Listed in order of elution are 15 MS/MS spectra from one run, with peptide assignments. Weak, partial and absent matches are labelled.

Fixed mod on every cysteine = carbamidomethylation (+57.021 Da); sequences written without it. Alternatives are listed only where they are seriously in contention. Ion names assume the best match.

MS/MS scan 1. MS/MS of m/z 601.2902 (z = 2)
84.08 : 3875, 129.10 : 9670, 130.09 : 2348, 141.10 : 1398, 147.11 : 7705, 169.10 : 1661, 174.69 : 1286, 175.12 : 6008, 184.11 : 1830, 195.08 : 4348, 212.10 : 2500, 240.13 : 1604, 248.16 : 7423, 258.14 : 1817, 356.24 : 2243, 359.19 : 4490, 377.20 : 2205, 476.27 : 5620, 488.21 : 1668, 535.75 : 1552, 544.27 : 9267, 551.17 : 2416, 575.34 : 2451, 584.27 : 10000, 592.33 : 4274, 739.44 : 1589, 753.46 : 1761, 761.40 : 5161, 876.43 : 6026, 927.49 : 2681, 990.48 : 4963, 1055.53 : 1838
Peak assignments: 84.08 [immonium K-NH3], 129.10 [y1-H2O], 130.09 [y1-NH3], 147.11 [y1], 184.11 [a2], 195.08 [b2-NH3], 212.10 [b2], 248.16 [y2], 359.19 [y3-H2O], 377.20 [y3], 476.27 [y4], 535.75 [y10-NH3^2], 544.27 [y10^2], 575.34 [y5], 761.40 [y7], 876.43 [y8], 990.48 [y9]
Leading candidate: NPNN[+0.9840]GEVVETK
Confidence: confident
Elemental formula: C49H80N14O21 | Calculated monoisotopic mass: 1200.5622 Da | Species: Pseudomonas aeruginosa

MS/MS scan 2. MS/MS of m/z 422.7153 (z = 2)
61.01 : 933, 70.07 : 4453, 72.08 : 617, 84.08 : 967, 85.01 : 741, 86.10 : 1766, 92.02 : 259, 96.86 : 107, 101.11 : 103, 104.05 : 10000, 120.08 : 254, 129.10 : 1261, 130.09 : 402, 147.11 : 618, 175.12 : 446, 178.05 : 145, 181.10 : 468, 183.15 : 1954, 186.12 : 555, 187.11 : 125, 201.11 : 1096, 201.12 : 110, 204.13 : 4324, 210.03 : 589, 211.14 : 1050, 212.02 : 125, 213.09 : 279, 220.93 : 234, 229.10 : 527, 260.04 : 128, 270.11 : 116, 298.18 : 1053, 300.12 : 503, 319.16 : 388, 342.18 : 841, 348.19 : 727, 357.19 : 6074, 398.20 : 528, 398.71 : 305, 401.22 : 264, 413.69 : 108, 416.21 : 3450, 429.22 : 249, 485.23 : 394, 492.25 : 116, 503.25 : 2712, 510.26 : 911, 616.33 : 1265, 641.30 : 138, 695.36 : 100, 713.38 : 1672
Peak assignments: 70.07 [immonium P], 84.08 [immonium K-NH3], 86.10 [immonium L/I], 101.11 [immonium K], 104.05 [immonium M], 129.10 [y1-H2O], 130.09 [y1-NH3], 147.11 [y1], 183.15 [int PL-CO], 186.12 [y2-H2O], 187.11 [y2-NH3], 201.11 [a2], 201.12 [int LS], 204.13 [y2], 211.14 [int PL], 213.09 [int PN[+0.9840]], 229.10 [b2], 270.11 [int PN[+0.9840]G], 298.18 [int PLS], 300.12 [int SPN[+0.9840]], 319.16 [y3], 342.18 [b3], 348.19 [y7-H2O^2], 357.19 [y7^2], 398.20 [y4-H2O], 416.21 [y4], 429.22 [b4], 485.23 [y5-H2O], 503.25 [y5], 510.26 [int PLSPN[+0.9840]], 616.33 [y6], 641.30 [b6], 713.38 [y7]
Leading candidate: MPLSPN[+0.9840]GK
Confidence: confident
Elemental formula: C36H61N9O12S | Calculated monoisotopic mass: 843.4160 Da

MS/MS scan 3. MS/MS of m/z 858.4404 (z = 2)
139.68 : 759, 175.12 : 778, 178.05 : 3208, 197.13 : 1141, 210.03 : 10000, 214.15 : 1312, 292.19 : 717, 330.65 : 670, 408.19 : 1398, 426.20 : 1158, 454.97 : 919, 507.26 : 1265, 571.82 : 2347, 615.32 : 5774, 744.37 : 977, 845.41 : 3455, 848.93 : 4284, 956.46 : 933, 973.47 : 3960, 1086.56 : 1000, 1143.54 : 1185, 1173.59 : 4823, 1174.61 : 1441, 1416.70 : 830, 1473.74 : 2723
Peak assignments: 175.12 [y1], 214.15 [a2], 426.20 [b5-NH3], 615.32 [y6], 744.37 [y7], 845.41 [y8], 848.93 [precursor-H2O^2], 956.46 [y9-NH3], 973.47 [y9], 1086.56 [y10], 1173.59 [y11], 1416.70 [y14], 1473.74 [y15]
Leading candidate: QLGGSVSIQTEPGQGTR with an M+1 precursor
Confidence: confident
Elemental formula: C70H119N23O27 | Calculated monoisotopic mass: 1713.8646 Da | Species: Pseudomonas aeruginosa

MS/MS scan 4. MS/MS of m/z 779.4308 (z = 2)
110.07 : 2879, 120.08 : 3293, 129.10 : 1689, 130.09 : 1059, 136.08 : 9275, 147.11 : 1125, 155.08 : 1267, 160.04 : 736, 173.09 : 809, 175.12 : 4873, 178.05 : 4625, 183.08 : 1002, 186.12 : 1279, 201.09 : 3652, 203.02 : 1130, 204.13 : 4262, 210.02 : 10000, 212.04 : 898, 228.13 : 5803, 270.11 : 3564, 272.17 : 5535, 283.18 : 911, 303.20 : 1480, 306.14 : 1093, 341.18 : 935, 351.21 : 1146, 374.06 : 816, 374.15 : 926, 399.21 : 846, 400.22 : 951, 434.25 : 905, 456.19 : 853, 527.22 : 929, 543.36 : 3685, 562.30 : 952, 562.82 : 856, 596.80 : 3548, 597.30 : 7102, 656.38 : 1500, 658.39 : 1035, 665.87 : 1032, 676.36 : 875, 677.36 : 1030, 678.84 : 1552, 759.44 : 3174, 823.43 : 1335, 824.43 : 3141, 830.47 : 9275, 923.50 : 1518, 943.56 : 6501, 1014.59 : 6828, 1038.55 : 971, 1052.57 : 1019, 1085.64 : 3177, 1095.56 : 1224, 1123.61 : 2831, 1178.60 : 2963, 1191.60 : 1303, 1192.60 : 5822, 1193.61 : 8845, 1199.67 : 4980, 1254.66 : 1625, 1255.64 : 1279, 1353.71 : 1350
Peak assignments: 175.12 [y1], 228.13 [b3], 456.19 [b5-NH3], 527.22 [b6-NH3], 543.36 [y5], 658.39 [y6], 665.87 [y13^2], 759.44 [y7], 830.47 [y8], 943.56 [y9], 1014.59 [y10], 1085.64 [y11], 1199.67 [y12]
Leading candidate: VAGMNAALATDVGIVR
Confidence: fairly confident
Elemental formula: C66H116N20O21S | Calculated monoisotopic mass: 1556.8345 Da

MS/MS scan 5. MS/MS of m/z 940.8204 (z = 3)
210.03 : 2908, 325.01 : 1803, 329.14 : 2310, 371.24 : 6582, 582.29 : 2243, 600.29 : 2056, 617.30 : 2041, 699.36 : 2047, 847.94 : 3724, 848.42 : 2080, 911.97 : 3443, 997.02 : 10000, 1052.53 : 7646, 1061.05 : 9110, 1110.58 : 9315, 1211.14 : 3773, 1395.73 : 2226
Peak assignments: 329.14 [b3], 371.24 [y3], 582.29 [b6-H2O], 600.29 [b6], 699.36 [b7], 847.94 [y14^2], 911.97 [y16^2], 997.02 [y18^2], 1052.53 [y19-NH3^2], 1061.05 [y19^2], 1110.58 [y20^2]
Leading candidate: AEQASLVQLGGAPAETWDQPRKDVPR with an M+1 precursor
Confidence: fairly confident
Elemental formula: C122H195N37O40 | Calculated monoisotopic mass: 2818.4362 Da | Species: Pseudomonas aeruginosa

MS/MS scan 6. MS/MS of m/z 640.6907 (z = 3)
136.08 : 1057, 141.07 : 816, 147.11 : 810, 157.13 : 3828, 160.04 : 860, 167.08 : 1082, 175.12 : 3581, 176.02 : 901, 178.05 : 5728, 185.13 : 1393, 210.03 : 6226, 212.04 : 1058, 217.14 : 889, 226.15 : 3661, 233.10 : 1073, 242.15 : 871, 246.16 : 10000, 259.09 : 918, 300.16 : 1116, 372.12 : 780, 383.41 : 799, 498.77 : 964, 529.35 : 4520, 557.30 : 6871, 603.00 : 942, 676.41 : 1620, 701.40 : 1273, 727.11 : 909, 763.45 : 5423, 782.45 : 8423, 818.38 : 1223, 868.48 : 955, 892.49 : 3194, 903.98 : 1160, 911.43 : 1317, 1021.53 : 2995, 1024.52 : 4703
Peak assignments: 157.13 [a2], 175.12 [y1], 185.13 [b2], 226.15 [int PK], 246.16 [y2], 300.16 [b3], 557.30 [y5], 701.40 [y13^2], 782.45 [y7], 911.43 [b9], 1024.52 [b10]
Leading candidate: IADAFHAQGLLPKPVDAR with an M+1 precursor
Confidence: confident
Elemental formula: C87H139N25O24 | Calculated monoisotopic mass: 1918.0425 Da | Species: Pseudomonas aeruginosa

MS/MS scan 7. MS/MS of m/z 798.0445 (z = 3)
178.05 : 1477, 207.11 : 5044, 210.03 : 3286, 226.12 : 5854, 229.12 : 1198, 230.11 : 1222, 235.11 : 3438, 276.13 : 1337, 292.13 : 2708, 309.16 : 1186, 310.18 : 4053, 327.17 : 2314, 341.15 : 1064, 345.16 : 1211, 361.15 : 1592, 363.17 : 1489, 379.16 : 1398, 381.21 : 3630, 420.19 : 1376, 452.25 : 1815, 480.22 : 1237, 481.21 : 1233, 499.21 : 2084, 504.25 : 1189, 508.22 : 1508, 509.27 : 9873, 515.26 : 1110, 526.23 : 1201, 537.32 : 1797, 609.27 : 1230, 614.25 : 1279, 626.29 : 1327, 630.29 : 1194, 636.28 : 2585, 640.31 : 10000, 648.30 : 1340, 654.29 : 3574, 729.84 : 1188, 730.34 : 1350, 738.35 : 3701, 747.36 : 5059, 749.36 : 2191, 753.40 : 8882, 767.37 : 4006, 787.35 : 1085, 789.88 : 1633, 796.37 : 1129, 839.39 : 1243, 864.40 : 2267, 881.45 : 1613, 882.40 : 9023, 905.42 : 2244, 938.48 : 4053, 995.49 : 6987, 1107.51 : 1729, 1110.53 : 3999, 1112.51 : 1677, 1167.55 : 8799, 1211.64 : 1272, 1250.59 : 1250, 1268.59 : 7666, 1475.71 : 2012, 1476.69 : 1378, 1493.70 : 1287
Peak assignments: 207.11 [a2], 229.12 [int ID], 230.11 [int QT], 235.11 [b2], 276.13 [int FGA], 292.13 [b3], 310.18 [y2], 361.15 [b4-H2O], 363.17 [int AGSF], 379.16 [b4], 381.21 [y3], 452.25 [y4], 508.22 [b5-H2O], 509.27 [y5], 526.23 [b5], 626.29 [y13-NH3^2], 636.28 [b7-H2O], 640.31 [y6], 654.29 [b7], 749.36 [b8-H2O], 753.40 [y7], 767.37 [b8], 881.45 [y8], 882.40 [b9], 938.48 [y9], 995.49 [y10], 1110.53 [y11], 1167.55 [y12], 1250.59 [y13-H2O], 1268.59 [y13]
Leading candidate: YAGSFGAIDP[+15.9949]QTGDGGQLMGAAYK with an M+1 precursor
Confidence: fairly confident
Elemental formula: C104H155N27O36S | Calculated monoisotopic mass: 2390.0849 Da | Species: Pseudomonas aeruginosa

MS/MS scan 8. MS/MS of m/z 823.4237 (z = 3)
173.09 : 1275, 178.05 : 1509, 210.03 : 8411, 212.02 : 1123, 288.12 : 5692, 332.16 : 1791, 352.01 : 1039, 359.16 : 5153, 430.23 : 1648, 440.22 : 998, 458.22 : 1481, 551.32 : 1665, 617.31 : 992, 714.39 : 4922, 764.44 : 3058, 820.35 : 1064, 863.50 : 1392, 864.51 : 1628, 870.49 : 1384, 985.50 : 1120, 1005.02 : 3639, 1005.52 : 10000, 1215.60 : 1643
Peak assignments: 173.09 [b2], 288.12 [b3], 359.16 [b4], 430.23 [a5], 440.22 [b5-H2O], 458.22 [b5], 551.32 [y5], 764.44 [y7], 863.50 [y8], 864.51 [y8 M+1], 1005.02 [y19^2], 1005.52 [y19^2 M+1]
Leading candidate: TADAVPGGSKDYDVNLVNVGAIYK with an M+2 precursor
Confidence: fairly confident
Elemental formula: C109H172N28O37 | Calculated monoisotopic mass: 2465.2438 Da | Species: Pseudomonas aeruginosa

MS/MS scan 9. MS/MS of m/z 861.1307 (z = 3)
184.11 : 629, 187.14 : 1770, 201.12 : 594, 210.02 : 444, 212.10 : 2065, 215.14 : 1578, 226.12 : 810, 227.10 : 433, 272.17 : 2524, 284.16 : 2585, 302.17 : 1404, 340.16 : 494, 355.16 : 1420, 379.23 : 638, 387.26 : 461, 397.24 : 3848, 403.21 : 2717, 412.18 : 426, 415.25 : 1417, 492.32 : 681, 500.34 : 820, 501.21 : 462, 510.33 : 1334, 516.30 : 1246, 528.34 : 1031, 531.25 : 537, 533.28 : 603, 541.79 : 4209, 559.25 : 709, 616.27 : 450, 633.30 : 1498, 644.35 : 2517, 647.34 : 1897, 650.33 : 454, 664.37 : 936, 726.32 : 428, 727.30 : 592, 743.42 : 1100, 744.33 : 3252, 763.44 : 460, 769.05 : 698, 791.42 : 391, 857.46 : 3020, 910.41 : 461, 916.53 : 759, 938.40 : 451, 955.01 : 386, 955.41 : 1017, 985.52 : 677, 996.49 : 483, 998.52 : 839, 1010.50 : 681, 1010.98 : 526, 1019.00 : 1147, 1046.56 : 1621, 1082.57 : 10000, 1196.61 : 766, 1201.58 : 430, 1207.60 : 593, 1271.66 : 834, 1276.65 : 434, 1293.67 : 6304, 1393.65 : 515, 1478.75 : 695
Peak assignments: 272.17 [y2], 647.34 [y6-NH3], 664.37 [y6], 763.44 [y7], 916.53 [b8], 998.52 [b19-H2O^2], 1046.56 [y10]
Leading candidate: RILTIMSTPYSSLAPADVPPTPPR with an M+1 precursor
Confidence: tentative
Could also be: LETDSVQQLLQAVQRGLGGAIMPR with an M+1 precursor [doubtful]
More than one peptide fits the precursor and some of the fragments.

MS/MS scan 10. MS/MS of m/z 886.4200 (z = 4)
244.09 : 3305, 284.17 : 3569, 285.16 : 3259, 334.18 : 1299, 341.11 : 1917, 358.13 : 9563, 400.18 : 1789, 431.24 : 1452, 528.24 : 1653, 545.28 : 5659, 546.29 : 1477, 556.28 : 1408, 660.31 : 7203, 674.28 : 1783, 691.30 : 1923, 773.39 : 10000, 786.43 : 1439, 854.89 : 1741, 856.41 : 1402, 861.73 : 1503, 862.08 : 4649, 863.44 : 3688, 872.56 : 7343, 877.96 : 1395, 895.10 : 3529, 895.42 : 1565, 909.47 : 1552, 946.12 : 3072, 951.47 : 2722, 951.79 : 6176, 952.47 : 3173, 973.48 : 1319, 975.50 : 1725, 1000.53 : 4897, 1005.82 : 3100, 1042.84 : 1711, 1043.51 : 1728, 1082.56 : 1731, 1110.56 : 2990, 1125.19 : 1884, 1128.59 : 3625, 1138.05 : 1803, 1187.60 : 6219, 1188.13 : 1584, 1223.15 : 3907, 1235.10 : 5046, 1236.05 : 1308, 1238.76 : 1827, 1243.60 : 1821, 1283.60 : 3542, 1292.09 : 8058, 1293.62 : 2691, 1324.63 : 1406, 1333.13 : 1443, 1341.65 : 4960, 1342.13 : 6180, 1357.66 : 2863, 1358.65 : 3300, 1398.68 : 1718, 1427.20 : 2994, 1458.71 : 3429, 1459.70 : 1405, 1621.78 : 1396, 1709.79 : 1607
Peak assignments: 244.09 [int DQ], 284.17 [y2], 285.16 [b3], 334.18 [y8^3], 358.13 [int NDQ], 400.18 [b4], 431.24 [y3], 528.24 [b5], 545.28 [y4], 556.28 [y9-NH3^2], 660.31 [y5], 674.28 [b6-NH3], 691.30 [b6], 773.39 [y6], 854.89 [y14^2], 861.73 [y22^3], 951.47 [y25^3], 952.47 [b18-H2O^2], 1000.53 [y8], 1005.82 [y26^3], 1110.56 [y9-H2O], 1128.59 [y9], 1243.60 [y10], 1283.60 [y22-NH3^2], 1292.09 [y22^2], 1333.13 [y23-NH3^2], 1341.65 [y23^2], 1357.66 [y11], 1358.65 [y11 M+1], 1458.71 [y12], 1621.78 [y13]
Leading candidate: AVNDQYGIVN[+0.9840]GHVETVHSYTNDQNLIDNFHK
Confidence: tentative
Could also be: AVNDQYGIVNGHVETVHSYTN[+0.9840]DQNLIDNFHK [doubtful]
Localization is not certain.
Species: Pseudomonas aeruginosa

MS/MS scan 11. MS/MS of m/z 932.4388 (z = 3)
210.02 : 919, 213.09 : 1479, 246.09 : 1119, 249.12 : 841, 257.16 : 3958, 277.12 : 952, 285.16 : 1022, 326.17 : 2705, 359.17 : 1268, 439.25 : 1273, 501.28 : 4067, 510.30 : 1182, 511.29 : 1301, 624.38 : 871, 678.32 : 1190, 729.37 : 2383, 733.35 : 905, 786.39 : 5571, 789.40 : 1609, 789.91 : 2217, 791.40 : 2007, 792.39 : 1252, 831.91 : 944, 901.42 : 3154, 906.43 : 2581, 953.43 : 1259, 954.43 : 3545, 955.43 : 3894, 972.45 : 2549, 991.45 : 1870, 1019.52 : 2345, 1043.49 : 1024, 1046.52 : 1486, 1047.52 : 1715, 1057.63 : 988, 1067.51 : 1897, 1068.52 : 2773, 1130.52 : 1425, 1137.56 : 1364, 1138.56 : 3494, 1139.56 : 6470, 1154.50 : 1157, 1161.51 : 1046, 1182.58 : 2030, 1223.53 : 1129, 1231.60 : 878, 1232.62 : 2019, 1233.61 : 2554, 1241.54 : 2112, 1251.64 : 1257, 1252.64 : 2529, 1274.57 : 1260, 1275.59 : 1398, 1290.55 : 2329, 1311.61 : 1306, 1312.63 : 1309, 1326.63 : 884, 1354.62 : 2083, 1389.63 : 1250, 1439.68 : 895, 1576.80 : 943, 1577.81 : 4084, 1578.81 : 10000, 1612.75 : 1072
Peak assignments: 249.12 [a2], 277.12 [b2], 678.32 [y5], 791.40 [y6], 906.43 [y7], 991.45 [b8], 1019.52 [y8], 1154.50 [b9], 1182.58 [y9], 1223.53 [b10-H2O], 1241.54 [b10], 1311.61 [y10], 1312.63 [y10 M+1], 1326.63 [a11], 1354.62 [b11], 1439.68 [y11]
Leading candidate: FEATRQEEYSLQEYLDLCKQDK with an M+2 precursor
Confidence: confident
Elemental formula: C121H185N31O43S | Calculated monoisotopic mass: 2792.2963 Da | Species: Pseudomonas aeruginosa

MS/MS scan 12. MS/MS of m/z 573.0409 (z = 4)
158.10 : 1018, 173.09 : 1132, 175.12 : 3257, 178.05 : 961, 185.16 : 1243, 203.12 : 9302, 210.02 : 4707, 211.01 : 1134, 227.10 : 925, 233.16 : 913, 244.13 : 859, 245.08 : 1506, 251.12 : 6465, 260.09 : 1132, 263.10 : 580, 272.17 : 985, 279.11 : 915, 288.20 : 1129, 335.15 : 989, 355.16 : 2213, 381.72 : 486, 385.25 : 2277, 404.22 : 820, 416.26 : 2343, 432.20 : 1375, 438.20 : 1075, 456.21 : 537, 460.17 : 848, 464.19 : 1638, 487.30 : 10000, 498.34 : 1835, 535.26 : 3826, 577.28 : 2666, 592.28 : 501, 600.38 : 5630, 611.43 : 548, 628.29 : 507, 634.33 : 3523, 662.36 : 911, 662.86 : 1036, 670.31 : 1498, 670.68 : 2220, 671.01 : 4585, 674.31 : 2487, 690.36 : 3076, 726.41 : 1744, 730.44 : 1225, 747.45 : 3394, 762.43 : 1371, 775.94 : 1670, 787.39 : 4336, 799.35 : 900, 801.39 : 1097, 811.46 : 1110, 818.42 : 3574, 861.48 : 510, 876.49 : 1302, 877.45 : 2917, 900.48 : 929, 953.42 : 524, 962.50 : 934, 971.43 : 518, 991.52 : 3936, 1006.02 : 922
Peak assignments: 175.12 [y1], 251.12 [a2], 260.09 [int SGD], 279.11 [b2], 381.72 [y6^2], 404.22 [y3], 535.26 [y4], 634.33 [y5], 662.36 [y11^2], 662.86 [y11^2 M+1], 670.68 [y18^3], 671.01 [y18^3 M+1], 762.43 [y6], 775.94 [y13^2], 811.46 [y14^2], 877.45 [y7]
Leading candidate: FMSGDEAVKYGLIDKVMTQR with an M+1 precursor
Confidence: confident
Elemental formula: C100H162N26O31S2 | Calculated monoisotopic mass: 2287.1341 Da | Species: Pseudomonas aeruginosa

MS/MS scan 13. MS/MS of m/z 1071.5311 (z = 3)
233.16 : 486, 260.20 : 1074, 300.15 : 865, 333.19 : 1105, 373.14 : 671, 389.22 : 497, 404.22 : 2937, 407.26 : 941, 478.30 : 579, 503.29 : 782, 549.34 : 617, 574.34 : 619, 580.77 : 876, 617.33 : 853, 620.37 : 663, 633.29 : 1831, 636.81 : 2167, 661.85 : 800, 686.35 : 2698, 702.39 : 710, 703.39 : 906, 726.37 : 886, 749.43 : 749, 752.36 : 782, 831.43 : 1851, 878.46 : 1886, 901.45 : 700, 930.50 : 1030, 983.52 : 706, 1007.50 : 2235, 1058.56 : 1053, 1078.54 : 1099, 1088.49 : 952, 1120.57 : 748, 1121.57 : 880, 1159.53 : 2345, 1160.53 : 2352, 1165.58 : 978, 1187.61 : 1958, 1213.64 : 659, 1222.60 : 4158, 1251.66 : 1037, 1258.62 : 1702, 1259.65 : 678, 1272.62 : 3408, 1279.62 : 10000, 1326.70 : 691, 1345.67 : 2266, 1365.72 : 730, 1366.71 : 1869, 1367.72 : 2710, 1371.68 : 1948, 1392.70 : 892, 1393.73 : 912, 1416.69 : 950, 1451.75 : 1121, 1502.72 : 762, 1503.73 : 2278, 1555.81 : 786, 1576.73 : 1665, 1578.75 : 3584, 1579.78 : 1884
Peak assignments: 233.16 [a2], 260.20 [y2], 300.15 [int IGE], 373.14 [int QED], 389.22 [b3], 407.26 [y3], 478.30 [y4], 549.34 [y5], 620.37 [y6], 633.29 [b5], 749.43 [y7], 752.36 [y15-H2O^2], 878.46 [y8], 1007.50 [y9], 1078.54 [y10], 1088.49 [b9], 1159.53 [b10], 1160.53 [b10 M+1], 1165.58 [y11], 1222.60 [y12], 1272.62 [b11], 1279.62 [y13], 1371.68 [b12], 1392.70 [y14], 1503.73 [y15-H2O], 1578.75 [y16]
Leading candidate: LFQEDPQTEAIVM[+15.9949]IGEIGGSAEEEAAAFIK with an M+3 precursor
Confidence: confident
Elemental formula: C141H221N33O50S | Calculated monoisotopic mass: 3208.5486 Da | Species: Pseudomonas aeruginosa

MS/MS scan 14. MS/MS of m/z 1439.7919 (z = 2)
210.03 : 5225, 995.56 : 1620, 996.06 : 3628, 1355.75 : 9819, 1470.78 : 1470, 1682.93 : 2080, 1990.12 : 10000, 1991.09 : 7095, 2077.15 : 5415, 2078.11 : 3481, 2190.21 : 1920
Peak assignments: 995.56 [y18^2], 996.06 [y18^2 M+1], 1355.75 [y12], 1470.78 [y13], 1682.93 [y15], 1990.12 [y18], 2077.15 [y19], 2190.21 [y20]
Leading candidate: AVGDTMIISPPLVIDPSQIDELITLAR with an M+1 precursor
Confidence: tentative

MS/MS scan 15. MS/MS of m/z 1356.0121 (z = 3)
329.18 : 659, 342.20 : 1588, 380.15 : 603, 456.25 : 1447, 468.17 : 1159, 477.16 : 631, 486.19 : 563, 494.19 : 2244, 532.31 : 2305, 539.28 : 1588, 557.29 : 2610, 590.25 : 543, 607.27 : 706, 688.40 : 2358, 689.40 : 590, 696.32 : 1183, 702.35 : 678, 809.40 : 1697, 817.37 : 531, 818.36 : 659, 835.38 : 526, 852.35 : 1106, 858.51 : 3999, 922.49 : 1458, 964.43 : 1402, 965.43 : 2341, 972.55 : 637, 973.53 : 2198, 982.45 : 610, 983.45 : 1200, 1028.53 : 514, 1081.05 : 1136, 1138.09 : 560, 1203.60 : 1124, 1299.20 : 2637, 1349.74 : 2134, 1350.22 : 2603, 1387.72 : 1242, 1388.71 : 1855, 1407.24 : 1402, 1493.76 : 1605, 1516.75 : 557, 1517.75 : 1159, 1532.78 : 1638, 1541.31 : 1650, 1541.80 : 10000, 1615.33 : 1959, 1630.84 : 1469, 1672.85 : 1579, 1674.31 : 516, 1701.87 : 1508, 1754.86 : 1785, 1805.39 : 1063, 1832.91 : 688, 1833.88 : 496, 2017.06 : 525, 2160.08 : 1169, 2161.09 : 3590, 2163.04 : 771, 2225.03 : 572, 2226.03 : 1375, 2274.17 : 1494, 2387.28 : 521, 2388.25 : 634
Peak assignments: 329.18 [int LNT], 342.20 [b3], 380.15 [int TYD], 456.25 [b4], 486.19 [int PGDDT], 494.19 [int NTYD], 532.31 [y5], 539.28 [b5-H2O], 557.29 [b5], 688.40 [y7], 702.35 [b6-H2O], 817.37 [b7-H2O], 818.36 [b7-NH3], 835.38 [b7], 858.51 [y9], 964.43 [b8-H2O], 965.43 [b8-NH3], 973.53 [y10], 982.45 [b8], 983.45 [b8 M+1], 1081.05 [y22^2], 1203.60 [y12], 1299.20 [y26^2], 1349.74 [y27^2], 1388.71 [y14], 1407.24 [y28^2], 1517.75 [y15], 1532.78 [y31-H2O^2], 1541.80 [y31^2], 1615.33 [y32^2], 1630.84 [y16], 1672.85 [y33^2], 1701.87 [y17], 1832.91 [y18], 2017.06 [y20], 2161.09 [y22], 2274.17 [y23], 2387.28 [y24]
Leading candidate: DLLNTYDFPGDDTPIIIGSALMALEGKDDN[+0.9840]GIGVSAVQK with an M+2 precursor
Confidence: fairly confident
Elemental formula: C178H283N43O63S | Calculated monoisotopic mass: 4062.9984 Da | Species: Pseudomonas aeruginosa

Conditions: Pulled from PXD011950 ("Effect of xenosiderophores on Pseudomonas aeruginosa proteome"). Derived from Pseudomonas aeruginosa PAO1. Experimental condition: strain: PAO1; material: cell lysate; medium: iron-starvation medium. Protease used: trypsin. Source instrument: Q Exactive.